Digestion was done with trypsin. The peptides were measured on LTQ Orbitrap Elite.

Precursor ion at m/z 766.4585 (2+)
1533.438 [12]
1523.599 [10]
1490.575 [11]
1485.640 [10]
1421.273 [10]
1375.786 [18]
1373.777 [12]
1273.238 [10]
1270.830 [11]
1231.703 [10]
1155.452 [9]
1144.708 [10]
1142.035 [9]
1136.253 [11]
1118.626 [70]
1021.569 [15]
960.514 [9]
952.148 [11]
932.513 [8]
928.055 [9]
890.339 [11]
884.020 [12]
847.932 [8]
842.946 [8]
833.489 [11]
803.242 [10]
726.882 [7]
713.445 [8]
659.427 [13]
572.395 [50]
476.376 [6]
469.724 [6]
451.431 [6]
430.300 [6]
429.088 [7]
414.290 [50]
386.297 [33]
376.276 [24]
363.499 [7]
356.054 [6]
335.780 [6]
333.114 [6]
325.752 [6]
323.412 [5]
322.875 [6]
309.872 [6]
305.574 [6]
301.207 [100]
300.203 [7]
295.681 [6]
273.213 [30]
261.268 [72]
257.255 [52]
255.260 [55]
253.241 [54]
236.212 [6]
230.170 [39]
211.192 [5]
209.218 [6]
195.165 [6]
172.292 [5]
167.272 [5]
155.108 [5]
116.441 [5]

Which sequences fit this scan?
[TMT6plex]-AIPSTSSSPVK[TMT6plex] 0.99

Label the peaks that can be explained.
230.170 = cleaved tag; 273.213 = a1; 301.207 = b1; 376.276 = y1; 386.297 = a2; 414.290 = b2; 572.395 = y3; 659.427 = y4; 833.489 = y6; 960.514 = b8; 1021.569 = y8; 1118.626 = y9; 1231.703 = y10